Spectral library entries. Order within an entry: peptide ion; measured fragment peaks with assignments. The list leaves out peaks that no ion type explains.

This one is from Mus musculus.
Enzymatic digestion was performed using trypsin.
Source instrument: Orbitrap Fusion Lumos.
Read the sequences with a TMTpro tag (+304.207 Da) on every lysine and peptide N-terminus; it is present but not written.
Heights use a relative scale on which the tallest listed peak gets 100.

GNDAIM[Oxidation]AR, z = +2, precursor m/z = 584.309
158.092 11 y1-NH3
175.119 38 y1
229.129 10 y2-NH3
246.156 16 y2
305.214 9 intact tag
376.164 6 y3-NH3
448.284 7 a2
513.314 100 y5-CH4SO
563.309 11 a3
591.305 77 b3
662.342 70 b4
747.431 58 a5
775.426 43 b5
858.461 13 b6-CH4SO
922.460 8 b6
Probability: 0.99